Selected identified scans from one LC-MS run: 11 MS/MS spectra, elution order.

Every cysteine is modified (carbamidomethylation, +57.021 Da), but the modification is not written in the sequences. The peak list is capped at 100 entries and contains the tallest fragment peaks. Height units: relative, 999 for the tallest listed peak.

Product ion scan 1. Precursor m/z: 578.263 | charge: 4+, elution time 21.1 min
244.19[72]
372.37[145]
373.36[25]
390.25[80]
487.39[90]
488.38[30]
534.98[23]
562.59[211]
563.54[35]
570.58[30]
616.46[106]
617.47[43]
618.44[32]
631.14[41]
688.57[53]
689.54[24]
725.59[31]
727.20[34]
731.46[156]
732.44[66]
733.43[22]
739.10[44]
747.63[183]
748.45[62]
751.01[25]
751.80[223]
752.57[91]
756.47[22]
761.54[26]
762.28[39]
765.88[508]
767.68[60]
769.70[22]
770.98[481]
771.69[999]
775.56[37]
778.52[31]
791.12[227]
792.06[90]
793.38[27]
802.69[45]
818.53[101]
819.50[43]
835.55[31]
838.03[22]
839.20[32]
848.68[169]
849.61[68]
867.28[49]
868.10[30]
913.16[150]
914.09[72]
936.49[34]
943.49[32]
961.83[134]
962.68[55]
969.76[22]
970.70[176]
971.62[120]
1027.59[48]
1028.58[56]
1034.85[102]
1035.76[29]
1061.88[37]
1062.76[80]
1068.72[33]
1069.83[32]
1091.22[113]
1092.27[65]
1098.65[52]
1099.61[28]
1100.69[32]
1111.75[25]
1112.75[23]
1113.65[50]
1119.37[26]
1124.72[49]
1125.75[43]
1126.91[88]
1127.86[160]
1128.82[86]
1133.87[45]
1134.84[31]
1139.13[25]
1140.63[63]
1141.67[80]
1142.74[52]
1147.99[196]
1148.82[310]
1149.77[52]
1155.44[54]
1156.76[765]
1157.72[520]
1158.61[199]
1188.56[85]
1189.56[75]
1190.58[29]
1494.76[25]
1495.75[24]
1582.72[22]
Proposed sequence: DGSIDICGTDHAPHSDEDKLK
P(correct): 90%
Intensity explained: 5% | Neutral mass: 2309.023 Da
Annotated peaks: 747.63: y6 | 818.53: b8 | 748.45: y6 13C | 819.50: b8 13C | 775.56: y14 2+ | 1068.72: y9 | 570.58: y10 2+ | 761.54: b7 | 969.76: y17 2+

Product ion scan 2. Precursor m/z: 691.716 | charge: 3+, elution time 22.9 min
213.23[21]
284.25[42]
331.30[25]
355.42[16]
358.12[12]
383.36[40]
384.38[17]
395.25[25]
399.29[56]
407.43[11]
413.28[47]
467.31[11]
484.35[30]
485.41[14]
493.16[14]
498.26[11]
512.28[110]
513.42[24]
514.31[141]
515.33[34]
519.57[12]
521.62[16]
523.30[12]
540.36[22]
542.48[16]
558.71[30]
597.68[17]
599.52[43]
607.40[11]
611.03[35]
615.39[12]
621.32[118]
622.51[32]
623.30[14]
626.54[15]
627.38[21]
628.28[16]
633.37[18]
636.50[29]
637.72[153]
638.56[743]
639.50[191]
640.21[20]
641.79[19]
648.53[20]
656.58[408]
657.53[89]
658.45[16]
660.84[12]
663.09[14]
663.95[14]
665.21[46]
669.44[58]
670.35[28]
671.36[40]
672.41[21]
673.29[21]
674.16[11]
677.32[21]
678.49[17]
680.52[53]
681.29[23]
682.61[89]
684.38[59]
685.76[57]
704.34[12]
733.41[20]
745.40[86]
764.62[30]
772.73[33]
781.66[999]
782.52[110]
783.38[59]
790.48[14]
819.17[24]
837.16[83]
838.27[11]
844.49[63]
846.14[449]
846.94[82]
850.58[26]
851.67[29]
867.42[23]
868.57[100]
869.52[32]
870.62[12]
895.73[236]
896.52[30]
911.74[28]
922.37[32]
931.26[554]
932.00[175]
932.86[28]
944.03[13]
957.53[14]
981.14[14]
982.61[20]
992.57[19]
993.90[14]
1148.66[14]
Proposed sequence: VIAVEPTGSPVLSEGKAGPHK
P(correct): 90%
Intensity explained: 39% | Neutral mass: 2072.126 Da
Annotated peaks: 781.66: y16 2+ | 931.26: y19 2+ | 846.14: y17 2+ | 895.73: b19 2+ or y18 2+ | 621.32: y19 3+ | 512.28: b5 or y10 2+ | 682.61: y14 2+ | 837.16: y17-H2O 2+ | 383.36: b4 | 677.32: y7-NH3 | 213.23: b2

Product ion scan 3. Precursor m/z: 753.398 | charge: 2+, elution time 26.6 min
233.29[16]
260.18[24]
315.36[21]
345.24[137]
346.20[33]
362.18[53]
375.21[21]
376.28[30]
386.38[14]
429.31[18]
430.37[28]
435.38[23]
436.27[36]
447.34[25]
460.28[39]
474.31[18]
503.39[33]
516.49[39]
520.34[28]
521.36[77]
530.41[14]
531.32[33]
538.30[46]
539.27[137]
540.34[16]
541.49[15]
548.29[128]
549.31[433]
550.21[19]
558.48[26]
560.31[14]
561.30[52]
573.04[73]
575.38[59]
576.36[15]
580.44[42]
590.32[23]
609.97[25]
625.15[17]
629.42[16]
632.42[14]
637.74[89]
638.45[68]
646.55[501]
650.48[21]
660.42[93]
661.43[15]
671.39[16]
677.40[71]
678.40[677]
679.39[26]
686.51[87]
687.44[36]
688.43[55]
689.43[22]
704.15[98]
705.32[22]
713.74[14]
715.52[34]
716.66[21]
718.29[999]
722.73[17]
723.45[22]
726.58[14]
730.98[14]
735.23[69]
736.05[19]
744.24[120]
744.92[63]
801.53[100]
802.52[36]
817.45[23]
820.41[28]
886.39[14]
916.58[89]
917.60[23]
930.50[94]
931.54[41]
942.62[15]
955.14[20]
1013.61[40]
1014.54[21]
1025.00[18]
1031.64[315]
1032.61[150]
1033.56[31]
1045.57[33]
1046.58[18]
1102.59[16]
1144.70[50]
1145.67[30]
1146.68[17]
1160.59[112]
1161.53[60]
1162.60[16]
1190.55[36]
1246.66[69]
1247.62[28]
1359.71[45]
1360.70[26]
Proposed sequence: VDFIDDDKQGIIK
P(correct): 99%
Intensity explained: 34% | Neutral mass: 1504.781 Da
Annotated peaks: 646.55: y11 2+ | 1031.64: y9 | 1032.61: y9 13C | 345.24: b3-NH3 | 744.24: p-H2O 2+ | 801.53: y7 | 704.15: y12 2+ | 930.50: b8-H2O | 916.58: y8 | 686.51: y6 | 677.40: a6 | 1246.66: b11 | 362.18: b3 | 1144.70: y10 | 1359.71: b12 | 1013.61: y9-H2O | 1145.67: y10 13C | 430.37: y4 | 1247.62: b11 13C | 820.41: b7 | 558.48: y5 | 1360.70: b12 13C | 447.34: a4 | 260.18: y2 | 917.60: y8 13C | 590.32: b5 | 705.32: b6

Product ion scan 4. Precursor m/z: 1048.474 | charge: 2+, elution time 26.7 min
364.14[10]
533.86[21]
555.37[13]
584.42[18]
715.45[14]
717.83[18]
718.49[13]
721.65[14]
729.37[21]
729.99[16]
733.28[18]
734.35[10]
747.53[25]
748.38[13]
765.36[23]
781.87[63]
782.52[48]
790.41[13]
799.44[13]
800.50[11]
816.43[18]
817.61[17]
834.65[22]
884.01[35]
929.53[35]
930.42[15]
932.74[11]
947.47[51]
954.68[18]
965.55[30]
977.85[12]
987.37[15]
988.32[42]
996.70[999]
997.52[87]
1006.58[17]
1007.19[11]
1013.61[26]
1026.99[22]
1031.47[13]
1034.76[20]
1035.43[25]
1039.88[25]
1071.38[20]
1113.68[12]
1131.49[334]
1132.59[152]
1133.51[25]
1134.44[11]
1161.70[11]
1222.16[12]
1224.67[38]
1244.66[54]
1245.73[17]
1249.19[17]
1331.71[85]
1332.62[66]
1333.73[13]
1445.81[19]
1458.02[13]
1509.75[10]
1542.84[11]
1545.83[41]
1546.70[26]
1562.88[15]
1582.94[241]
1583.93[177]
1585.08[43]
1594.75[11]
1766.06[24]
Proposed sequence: GMAAGYTISLPSDDSQHMSK
P(correct): 99%
Intensity explained: 29% | Neutral mass: 2094.933 Da
Annotated peaks: 1131.49: y10 | 1132.59: y10 13C | 1331.71: y12 | 1332.62: y12 13C | 1244.66: y11 | 947.47: y8 | 1545.83: y14 | 929.53: y8-H2O | 965.55: b10 | 1546.70: y14 13C | 747.53: b8-H2O | 1766.06: y16 | 765.36: b8 | 834.65: b9-H2O | 1245.73: y11 13C | 748.38: b8-H2O 13C | 1594.75: b16

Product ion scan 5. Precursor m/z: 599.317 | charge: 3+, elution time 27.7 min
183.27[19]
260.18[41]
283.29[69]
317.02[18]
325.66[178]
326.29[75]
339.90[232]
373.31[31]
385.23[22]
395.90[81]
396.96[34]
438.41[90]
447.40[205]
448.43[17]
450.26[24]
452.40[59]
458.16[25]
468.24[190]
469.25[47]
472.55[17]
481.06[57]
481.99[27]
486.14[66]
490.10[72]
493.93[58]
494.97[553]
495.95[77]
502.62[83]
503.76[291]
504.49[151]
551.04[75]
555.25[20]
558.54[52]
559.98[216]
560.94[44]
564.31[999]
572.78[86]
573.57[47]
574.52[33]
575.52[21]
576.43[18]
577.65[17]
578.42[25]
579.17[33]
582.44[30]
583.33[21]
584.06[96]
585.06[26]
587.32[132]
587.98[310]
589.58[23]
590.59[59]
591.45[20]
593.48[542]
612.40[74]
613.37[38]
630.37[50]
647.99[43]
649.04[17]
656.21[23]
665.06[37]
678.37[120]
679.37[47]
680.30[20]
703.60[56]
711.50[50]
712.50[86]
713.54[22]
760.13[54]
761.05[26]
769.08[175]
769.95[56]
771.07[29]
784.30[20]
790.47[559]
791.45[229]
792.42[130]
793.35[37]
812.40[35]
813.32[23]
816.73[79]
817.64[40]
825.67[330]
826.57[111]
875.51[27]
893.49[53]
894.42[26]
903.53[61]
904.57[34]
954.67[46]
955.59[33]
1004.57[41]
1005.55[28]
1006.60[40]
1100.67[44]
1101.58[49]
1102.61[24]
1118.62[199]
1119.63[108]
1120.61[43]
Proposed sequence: HTTQPINTICQEILK
P(correct): 99%
Intensity explained: 54% | Neutral mass: 1794.929 Da
Annotated peaks: 790.47: y6 | 494.97: b9-H2O 2+ | 593.48: p-H2O 3+ | 825.67: b14 2+ | 503.76: b9 2+ | 339.90: b6 2+ | 791.45: y6 13C | 559.98: y9 2+ | 447.40: b8 2+ | 1118.62: y9 | 468.24: b4 | 769.08: b13 2+ | 678.37: b6 | 1119.63: y9 13C | 584.06: b10 2+ | 438.41: b8-H2O 2+ | 712.50: b12 2+ | 502.62: y8 2+ | 395.90: y6 2+ | 612.40: y5-H2O | 903.53: y7 | 452.40: y7 2+ | 893.49: b8 | 630.37: y5 | 469.25: b4 13C | 679.37: b6 13C | 260.18: y2 | 1004.57: y8 | 1006.60: b9 | 665.06: y11 2+ | 904.57: y7 13C | 373.31: y3 | 1005.55: y8 13C | 894.42: b8 13C | 450.26: b4-H2O

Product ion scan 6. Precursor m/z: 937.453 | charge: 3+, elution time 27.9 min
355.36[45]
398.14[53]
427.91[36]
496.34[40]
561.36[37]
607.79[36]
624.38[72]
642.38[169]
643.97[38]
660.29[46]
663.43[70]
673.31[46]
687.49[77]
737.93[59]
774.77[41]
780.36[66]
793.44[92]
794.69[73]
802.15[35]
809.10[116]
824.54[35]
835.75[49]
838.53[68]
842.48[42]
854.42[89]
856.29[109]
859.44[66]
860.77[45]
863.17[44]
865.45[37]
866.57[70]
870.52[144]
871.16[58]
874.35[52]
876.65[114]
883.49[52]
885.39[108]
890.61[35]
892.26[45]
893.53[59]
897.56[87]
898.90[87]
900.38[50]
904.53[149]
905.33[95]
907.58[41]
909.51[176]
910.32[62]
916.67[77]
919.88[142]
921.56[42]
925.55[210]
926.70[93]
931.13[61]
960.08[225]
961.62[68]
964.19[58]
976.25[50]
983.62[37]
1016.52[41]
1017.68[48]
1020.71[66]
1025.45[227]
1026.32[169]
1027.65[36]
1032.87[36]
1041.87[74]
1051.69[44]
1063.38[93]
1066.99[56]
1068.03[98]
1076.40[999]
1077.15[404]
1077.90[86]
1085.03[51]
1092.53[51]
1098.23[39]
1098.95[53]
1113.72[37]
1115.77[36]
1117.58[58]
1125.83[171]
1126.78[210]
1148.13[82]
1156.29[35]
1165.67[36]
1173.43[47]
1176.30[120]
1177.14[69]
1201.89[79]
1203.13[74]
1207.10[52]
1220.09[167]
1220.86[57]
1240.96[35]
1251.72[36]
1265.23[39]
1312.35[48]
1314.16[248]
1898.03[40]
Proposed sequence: AITSSTVTMTNQTMGSVHYISPEQAR
P(correct): 90%
Intensity explained: 28% | Neutral mass: 2809.337 Da
Annotated peaks: 1076.40: y19 2+ | 1025.45: y18 2+ | 960.08: y17 2+ | 909.51: y16 2+ | 1125.83: y20 2+ | 642.38: b7-H2O | 1176.30: y21 2+ | 856.29: b17 2+ | 687.49: y6 | 737.93: y13 2+ | 874.35: b9-H2O | 660.29: b7 | 561.36: b6

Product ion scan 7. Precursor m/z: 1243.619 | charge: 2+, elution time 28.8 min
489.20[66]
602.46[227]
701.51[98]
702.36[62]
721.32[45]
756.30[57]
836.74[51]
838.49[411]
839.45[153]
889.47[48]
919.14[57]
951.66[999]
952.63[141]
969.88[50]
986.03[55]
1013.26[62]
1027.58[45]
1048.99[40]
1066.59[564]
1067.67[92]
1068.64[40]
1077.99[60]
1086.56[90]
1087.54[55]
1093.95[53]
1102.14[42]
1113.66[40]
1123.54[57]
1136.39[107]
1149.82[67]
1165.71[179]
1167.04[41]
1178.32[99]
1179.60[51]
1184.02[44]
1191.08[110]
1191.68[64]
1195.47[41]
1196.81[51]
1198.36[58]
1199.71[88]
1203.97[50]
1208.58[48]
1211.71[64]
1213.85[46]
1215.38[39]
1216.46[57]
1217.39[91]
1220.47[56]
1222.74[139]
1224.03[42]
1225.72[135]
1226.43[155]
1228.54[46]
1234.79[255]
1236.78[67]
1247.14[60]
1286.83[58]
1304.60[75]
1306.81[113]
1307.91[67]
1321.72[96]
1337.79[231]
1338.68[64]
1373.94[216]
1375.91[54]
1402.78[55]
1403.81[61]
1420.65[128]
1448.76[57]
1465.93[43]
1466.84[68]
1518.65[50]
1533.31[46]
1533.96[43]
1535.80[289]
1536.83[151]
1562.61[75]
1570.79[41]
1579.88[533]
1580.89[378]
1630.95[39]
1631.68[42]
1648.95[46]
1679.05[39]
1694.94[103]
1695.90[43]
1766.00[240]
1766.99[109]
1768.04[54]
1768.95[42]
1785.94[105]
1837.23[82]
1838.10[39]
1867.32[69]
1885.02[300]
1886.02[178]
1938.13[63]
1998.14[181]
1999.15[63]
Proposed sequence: SQVFSTAADNQTAVDIHVLQGER
P(correct): 99%
Intensity explained: 67% | Neutral mass: 2485.223 Da
Annotated peaks: 951.66: y8 | 1066.59: y9 | 1579.88: y14 | 838.49: y7 | 1580.89: y14 13C | 1885.02: b18 | 1535.80: b15 | 1234.79: p-H2O 2+ | 1766.00: y16 | 1337.79: y12 | 602.46: y5 | 1998.14: b19 | 1165.71: y10 | 1886.02: b18 13C | 839.45: y7 13C | 1536.83: b15 13C | 952.63: y8 13C | 1420.65: b14 | 1766.99: y16 13C | 1136.39: y21 2+ | 1785.94: b17 | 1694.94: y15 | 701.51: y6 | 1321.72: b13 | 1067.67: y9 13C | 1086.56: y20 2+ | 1304.60: b13-NH3 | 1236.78: y11 | 489.20: y4 | 1338.68: y12 13C | 1938.13: y18 | 1999.15: b19 13C | 1013.26: y19 2+ | 1403.81: b14-NH3 | 919.14: y17 2+ | 1448.76: y13-NH3 | 1402.78: b14-H2O | 889.47: b9-H2O | 1648.95: b16 | 721.32: b7 | 1465.93: y13 | 1695.90: y15 13C | 1630.95: b16-H2O

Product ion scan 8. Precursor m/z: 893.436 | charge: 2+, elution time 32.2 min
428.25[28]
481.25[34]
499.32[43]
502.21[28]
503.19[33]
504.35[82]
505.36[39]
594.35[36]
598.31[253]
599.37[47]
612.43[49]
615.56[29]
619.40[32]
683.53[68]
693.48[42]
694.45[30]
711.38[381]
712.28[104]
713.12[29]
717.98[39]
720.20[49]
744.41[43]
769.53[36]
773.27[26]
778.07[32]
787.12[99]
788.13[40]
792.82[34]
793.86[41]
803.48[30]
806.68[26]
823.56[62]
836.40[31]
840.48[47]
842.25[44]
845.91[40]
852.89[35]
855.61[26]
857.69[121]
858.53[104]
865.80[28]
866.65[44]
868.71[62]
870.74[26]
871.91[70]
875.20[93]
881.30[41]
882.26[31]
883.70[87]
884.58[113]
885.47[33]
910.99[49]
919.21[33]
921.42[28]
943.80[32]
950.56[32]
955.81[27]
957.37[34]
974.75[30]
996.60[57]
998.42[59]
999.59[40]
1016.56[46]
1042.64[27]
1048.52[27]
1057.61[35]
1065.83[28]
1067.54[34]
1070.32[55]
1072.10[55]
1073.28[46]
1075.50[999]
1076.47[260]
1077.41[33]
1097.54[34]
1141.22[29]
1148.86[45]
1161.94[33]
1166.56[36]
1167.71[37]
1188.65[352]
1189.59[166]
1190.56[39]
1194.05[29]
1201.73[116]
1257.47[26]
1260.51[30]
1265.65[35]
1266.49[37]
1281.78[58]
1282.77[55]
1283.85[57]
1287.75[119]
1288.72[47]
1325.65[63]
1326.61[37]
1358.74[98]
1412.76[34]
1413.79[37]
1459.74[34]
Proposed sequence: GGVDVAVIPDEMVEAER
P(correct): 90%
Intensity explained: 48% | Neutral mass: 1784.857 Da
Annotated peaks: 1075.50: y9 | 711.38: b8 | 1188.65: y10 | 1076.47: y9 13C | 598.31: b7 | 1189.59: y10 13C | 1287.75: y11 | 884.58: p-H2O 2+ | 712.28: b8 13C | 787.12: y14 2+ | 1358.74: y12 | 504.35: y4 | 599.37: b7 13C | 1288.72: y11 13C | 499.32: b6 | 693.48: b8-H2O | 1057.61: y9-H2O | 428.25: b5

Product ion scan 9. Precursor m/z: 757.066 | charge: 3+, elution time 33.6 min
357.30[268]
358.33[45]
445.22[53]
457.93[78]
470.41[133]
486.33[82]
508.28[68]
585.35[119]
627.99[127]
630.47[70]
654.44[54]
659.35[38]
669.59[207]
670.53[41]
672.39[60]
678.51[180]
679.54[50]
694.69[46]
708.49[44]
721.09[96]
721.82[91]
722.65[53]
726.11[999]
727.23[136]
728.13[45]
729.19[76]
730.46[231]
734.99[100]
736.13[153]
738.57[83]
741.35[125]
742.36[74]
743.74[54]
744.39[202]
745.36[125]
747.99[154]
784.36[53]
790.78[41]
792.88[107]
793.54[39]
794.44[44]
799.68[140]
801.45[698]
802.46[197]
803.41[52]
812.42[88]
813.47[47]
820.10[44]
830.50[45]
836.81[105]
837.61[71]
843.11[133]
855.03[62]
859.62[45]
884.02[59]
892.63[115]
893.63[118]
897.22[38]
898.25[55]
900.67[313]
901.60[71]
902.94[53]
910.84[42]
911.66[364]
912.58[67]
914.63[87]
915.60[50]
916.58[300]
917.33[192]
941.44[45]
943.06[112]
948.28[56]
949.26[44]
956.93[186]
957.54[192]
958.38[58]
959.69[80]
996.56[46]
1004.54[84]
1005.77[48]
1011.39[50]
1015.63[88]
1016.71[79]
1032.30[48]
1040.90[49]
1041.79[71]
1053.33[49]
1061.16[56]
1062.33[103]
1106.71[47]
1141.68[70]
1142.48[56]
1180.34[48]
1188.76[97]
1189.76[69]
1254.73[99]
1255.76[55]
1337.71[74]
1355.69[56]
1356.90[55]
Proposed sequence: VGDTIVSGPEADITIGNCLPLK
P(correct): 99%
Intensity explained: 49% | Neutral mass: 2268.176 Da
Annotated peaks: 726.11: b15-H2O 2+ | 801.45: y7 | 900.67: b18 2+ | 357.30: y3 | 669.59: b14-H2O 2+ | 744.39: y6 | 802.46: y7 13C | 956.93: b19 2+ | 678.51: b14 2+ | 799.68: y15 2+ | 470.41: y4 | 843.11: y16 2+ | 627.99: b13 2+ | 745.36: y6 13C | 585.35: b6 | 892.63: y17 2+ | 1062.33: b21 2+ | 734.99: b15 2+ | 1254.73: b13 | 1015.63: y9 | 914.63: y8 | 486.33: b5 | 1337.71: b14-H2O | 1141.68: b12 | 630.47: y5 | 672.39: b7 | 1142.48: b12 13C | 1355.69: b14 | 1255.76: b13 13C | 915.60: y8 13C | 358.33: y3 13C

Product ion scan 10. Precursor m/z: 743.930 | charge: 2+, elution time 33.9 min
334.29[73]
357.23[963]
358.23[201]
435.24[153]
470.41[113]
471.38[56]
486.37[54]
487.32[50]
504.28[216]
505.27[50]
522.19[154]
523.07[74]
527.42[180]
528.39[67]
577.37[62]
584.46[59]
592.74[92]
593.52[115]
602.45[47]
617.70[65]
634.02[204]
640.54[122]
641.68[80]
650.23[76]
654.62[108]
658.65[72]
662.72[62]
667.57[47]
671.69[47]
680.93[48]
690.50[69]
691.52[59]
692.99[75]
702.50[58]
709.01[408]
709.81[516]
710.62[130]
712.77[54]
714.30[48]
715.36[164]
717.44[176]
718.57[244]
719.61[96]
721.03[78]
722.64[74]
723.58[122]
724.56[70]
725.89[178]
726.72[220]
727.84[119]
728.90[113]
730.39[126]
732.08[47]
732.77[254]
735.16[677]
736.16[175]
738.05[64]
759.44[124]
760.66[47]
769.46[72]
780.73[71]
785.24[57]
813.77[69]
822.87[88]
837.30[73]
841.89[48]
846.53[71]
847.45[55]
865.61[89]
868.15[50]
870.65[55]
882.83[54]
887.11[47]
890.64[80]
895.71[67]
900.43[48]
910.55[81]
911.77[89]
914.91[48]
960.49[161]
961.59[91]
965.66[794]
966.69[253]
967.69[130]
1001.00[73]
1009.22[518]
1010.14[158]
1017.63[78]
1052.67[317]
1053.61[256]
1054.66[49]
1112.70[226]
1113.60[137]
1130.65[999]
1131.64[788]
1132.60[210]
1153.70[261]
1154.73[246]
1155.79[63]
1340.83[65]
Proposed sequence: GYLTSPEVLGIPLK
P(correct): 99%
Intensity explained: 51% | Neutral mass: 1485.845 Da
Annotated peaks: 1130.65: b11 | 357.23: y3 | 965.66: y9 | 1131.64: b11 13C | 735.16: p-H2O 2+ | 1052.67: y10 | 1153.70: y11 | 1053.61: y10 13C | 966.69: y9 13C | 1112.70: b11-H2O | 504.28: b5-H2O | 634.02: y12 2+ | 358.23: y3 13C | 527.42: y5 | 715.36: y13 2+ | 960.49: b9 | 522.19: b5 | 435.24: b4 | 1113.60: b11-H2O 13C | 730.39: b7-H2O | 640.54: y6 | 470.41: y4 | 961.59: b9 13C | 1017.63: b10 | 334.29: b3 | 528.39: y5 13C | 1340.83: b13 | 577.37: y11 2+ | 847.45: b8

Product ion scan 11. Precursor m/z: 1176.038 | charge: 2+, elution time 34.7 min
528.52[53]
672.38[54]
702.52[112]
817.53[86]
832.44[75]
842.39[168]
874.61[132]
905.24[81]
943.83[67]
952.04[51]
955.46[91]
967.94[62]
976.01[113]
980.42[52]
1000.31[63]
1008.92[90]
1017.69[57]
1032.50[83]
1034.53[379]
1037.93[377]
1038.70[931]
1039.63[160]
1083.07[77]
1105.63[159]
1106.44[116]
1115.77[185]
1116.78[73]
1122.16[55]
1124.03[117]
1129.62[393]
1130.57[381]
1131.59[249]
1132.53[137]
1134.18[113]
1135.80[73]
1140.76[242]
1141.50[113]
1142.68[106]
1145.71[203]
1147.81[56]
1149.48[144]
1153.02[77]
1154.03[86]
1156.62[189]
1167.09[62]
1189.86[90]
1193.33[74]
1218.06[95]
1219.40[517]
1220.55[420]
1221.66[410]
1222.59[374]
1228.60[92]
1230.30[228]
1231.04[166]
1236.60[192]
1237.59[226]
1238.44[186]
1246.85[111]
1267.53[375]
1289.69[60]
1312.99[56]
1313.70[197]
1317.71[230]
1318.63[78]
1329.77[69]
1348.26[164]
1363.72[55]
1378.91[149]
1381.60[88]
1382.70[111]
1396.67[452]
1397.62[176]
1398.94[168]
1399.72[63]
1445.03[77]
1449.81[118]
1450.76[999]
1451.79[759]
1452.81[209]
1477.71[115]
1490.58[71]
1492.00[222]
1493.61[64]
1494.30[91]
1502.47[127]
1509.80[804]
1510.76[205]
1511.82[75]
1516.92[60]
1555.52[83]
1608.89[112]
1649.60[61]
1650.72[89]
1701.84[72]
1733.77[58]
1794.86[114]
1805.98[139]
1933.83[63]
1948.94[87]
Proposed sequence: GELGEADAVLCMACGDGVQTVAK
P(correct): 99%
Intensity explained: 25% | Neutral mass: 2350.061 Da
Annotated peaks: 1509.80: y14 | 1396.67: y13 | 1034.53: y10 | 1317.71: b13 | 1510.76: y14 13C | 1236.60: y12 | 1397.62: y13 13C | 842.39: b9 | 1105.63: y11 | 874.61: y9 | 1106.44: y11 13C | 1477.71: b14 | 1794.86: y17 | 702.52: y7 | 1608.89: y15 | 1228.60: b12-H2O | 955.46: b10 | 817.53: y8 | 1318.63: b13 13C | 1083.07: y21 2+ | 1933.83: b19 | 1167.09: p-H2O 2+ | 1649.60: b16 | 1289.69: a13 | 1147.81: y22 2+ | 672.38: b7 | 528.52: y5-H2O

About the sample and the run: Material from Eubacterium limosum was analysed. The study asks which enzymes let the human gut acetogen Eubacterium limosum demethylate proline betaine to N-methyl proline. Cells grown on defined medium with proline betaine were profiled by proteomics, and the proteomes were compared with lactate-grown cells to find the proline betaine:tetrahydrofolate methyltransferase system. Experimental condition: strain: ATCC 8486; material: cells; medium: defined medium with 50 mM proline betaine; treatment: growth substrate proline betaine. The peptides result from digestion with trypsin. The experiment used Orbitrap Fusion as its mass spectrometer. The fragment scans are low resolution (about ±0.5 m/z).